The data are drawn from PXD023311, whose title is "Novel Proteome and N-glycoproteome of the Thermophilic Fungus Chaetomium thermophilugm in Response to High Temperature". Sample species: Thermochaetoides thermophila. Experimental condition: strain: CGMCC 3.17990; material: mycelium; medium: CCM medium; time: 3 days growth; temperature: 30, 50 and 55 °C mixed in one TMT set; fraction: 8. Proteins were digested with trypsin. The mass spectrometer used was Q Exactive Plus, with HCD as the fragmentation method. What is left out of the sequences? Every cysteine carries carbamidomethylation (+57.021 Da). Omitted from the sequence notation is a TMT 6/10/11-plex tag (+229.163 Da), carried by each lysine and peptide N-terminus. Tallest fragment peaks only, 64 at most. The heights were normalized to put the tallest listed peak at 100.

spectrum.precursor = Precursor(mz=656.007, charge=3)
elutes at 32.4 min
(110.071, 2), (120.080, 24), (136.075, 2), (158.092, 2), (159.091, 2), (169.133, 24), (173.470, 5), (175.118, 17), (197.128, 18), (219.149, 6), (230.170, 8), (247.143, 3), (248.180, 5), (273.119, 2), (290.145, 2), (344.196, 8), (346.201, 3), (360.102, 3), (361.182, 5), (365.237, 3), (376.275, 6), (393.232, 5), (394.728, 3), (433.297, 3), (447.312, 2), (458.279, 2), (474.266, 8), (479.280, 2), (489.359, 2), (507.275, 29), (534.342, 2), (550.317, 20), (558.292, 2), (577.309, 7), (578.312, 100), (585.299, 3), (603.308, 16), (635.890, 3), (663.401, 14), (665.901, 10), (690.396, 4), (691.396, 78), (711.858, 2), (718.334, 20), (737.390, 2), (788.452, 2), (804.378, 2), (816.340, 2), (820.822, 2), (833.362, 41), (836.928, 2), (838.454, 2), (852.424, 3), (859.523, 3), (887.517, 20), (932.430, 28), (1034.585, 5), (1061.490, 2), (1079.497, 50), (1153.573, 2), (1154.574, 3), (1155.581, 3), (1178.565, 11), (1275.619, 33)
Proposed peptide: YNAIPVFVDDELADR
How sure: 0.99
Theoretical neutral mass: 1965.0046 Da
Matched intensity: 88%
Protein: Trehalose-6-phosphate synthase (CTHT_0019220, G0S308)
Protein positions: 82-96
Species: Chaetomium thermophilum
Precursor neutral mass: 1964.999 Da
Order not fixed by the main ion series: none
Interpreted peaks:
y1 +R: 175.118
y2 +D: 290.145
y3 +A: 361.182
y4 +L: 474.266
y5 +E: 603.308
y6 +D: 718.334
y7 +D: 833.362
y8 +V: 932.430
y9 +F: 1079.497
y10 +V: 1178.565
y11 +P: 1275.619
b1 +Y: 393.232
b2 +N: 507.275
b3 +A: 578.312
b4 +I: 691.396
b5 +P: 788.452
b6 +V: 887.517
b7 +F: 1034.585
y1-NH3: 158.092
y2-NH3: 273.119
y5-H2O: 585.299
y7-NH3: 816.340
y9-H2O: 1061.490
a1: 365.237
a2: 479.280
a3: 550.317
a4: 663.401
a6: 859.523
internal-PV-CO: 169.133
internal-PV: 197.128
internal-VF-CO: 219.149
internal-VF: 247.143
internal-PVF: 344.196
internal-DDE: 360.102
internal-PVFVD: 558.292
imm(F): 120.080
imm(Y): 136.075
intact tag: 230.170